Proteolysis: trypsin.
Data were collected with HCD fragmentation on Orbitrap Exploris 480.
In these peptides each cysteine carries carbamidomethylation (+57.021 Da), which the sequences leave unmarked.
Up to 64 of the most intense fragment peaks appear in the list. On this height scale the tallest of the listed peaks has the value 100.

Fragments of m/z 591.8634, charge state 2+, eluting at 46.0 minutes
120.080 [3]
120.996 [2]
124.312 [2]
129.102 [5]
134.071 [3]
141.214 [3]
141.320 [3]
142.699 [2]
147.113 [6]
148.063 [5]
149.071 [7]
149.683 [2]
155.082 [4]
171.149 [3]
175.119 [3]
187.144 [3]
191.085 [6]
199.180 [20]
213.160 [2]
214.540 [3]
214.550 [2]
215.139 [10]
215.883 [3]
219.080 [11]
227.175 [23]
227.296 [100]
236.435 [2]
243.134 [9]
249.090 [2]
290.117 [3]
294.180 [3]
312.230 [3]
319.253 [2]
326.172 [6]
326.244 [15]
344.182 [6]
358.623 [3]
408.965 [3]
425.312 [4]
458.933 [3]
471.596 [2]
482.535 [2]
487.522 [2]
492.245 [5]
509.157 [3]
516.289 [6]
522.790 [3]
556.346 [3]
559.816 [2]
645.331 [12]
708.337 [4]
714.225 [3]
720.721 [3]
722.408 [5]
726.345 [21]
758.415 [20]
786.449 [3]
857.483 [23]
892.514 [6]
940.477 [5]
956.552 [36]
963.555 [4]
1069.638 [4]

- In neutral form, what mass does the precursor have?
  Using (m/z − 1.00728) × 2, the mass is 1181.712 Da.

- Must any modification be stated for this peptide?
  No reportable modification.

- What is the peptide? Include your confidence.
  1. IIVVLENVQR | 0.99

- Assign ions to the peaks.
  175.119: y(1); 199.180: a(2); 227.175: b(2); 312.230: internal IVV; 326.244: b(3); 425.312: b(4); 516.289: y(4); 645.331: y(5); 758.415: y(6); 857.483: y(7); 956.552: y(8); 1069.638: y(9)

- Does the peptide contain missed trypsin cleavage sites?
  None.

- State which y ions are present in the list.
  y1, y4, y5, y6, y7, y8 and y9.

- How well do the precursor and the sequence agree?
  Error in ppm: -0.8 (calculated m/z 591.8639).